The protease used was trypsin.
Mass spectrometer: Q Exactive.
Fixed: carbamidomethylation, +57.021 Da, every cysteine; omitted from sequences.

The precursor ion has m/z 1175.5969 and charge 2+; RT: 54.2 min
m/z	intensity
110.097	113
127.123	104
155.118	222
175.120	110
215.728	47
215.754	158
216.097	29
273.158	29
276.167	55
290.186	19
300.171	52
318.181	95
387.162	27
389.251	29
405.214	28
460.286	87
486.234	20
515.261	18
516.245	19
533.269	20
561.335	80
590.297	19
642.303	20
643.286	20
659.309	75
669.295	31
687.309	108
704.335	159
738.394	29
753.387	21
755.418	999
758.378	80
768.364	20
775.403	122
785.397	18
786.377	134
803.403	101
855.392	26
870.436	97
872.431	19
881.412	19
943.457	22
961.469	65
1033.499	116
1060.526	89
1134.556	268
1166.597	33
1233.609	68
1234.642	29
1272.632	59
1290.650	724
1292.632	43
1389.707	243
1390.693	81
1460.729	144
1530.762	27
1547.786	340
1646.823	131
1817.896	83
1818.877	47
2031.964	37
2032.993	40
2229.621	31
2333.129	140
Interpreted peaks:
175.120: y1
276.167: y2
389.251: y3
460.286: y4
561.335: y5
755.418: y7
870.436: y8
1033.499: y9
1134.556: y10
1233.609: y11
1290.650: y12
1389.707: y13
1460.729: y14
1547.786: y15
1646.823: y16
1817.896: y18
2032.993: y20
155.118: b1
318.181: b2
405.214: b3
533.269: b4
590.297: b5
704.335: b6
803.403: b7
961.469: b9
1060.526: b10
738.394: y7-17
1272.632: y12-18
1530.762: y15-17
300.171: b2-18
515.261: b4-18
516.245: b4-17
687.309: b6-17
785.397: b7-18
786.377: b7-17
872.431: b8-18
943.457: b9-18
127.123: a1
290.186: a2
775.403: a7
1166.597: prec-18^2
216.097: int SQ
387.162: int SQGN
Putative peptide: [+26.0157]-KYSQGNVSAVGVTYDGHTALTR - strong
Theoretical neutral mass: 2349.1713 Da; Intensity explained: 83%; Bond coverage: 20 of 21; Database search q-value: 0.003; Observed mass: 2349.179 Da